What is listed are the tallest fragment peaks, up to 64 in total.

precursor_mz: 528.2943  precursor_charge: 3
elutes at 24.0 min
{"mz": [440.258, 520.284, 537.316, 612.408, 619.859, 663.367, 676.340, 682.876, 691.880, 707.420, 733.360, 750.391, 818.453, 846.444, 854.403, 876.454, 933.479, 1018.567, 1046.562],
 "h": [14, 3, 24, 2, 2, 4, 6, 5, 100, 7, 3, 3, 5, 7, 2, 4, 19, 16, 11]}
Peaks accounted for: y4 (440.258), y5 +P (537.316), y7 +GI (707.420), y11++ (619.859), y12++ +S (663.367), y13++ +G (691.880), b8 (876.454), b9 +G (933.479), b10 +I (1046.562), y5-NH3 (520.284), y13-H2O++ (682.876), a10 (1018.567)
Candidates, best first:
* SIGSFRLDGIPPAPR: 50%
* SLGSFRLDGIPPAPR: 50%
The I/L forms fit the peaks equally well.

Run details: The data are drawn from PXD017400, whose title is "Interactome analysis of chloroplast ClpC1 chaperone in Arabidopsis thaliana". Sample organism: Arabidopsis thaliana. Strep-Tactin XT affinity purification, SDS-PAGE, 6 gel slices per lane, in-gel trypsin digestion, nanoLC C18 100 min gradient, Q Exactive data-dependent MS/MS. The sample: material: rosette leaf, StrepTactin affinity eluate. The proteins were cleaved with trypsin. Source instrument: Q Exactive.